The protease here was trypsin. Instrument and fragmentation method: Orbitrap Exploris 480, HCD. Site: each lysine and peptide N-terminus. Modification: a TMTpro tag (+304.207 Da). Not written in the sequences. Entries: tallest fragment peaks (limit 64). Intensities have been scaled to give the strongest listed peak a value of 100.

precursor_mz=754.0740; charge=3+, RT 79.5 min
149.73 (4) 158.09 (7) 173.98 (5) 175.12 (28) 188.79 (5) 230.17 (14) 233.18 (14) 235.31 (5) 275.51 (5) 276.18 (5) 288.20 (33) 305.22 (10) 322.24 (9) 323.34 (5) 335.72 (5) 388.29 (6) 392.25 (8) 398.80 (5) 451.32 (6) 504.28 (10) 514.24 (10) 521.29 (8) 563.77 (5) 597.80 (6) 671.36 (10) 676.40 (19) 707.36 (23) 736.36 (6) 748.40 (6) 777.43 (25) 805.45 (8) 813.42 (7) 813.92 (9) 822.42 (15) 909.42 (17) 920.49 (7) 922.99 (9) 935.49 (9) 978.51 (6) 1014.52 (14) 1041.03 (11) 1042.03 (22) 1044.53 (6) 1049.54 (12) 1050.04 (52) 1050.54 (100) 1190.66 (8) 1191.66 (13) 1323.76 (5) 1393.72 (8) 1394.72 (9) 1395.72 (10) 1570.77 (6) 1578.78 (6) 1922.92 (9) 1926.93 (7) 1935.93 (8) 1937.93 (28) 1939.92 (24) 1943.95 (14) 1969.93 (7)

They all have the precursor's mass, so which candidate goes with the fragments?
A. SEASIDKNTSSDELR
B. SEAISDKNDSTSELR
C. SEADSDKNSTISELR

C fits best.

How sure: 99%
Annotated peaks:
158.09,y1-NH3
175.12,y1
288.20,y2
305.22,cleaved tag
392.25,b1
504.28,y4
521.29,b2
671.36,b7^2
676.40,y9^2
707.36,b4
748.40,prec-NH3^3
777.43,y11^2
805.45,y7
813.42,b10-H2O^2
813.92,b10-NH3^2
822.42,b10^2
909.42,b6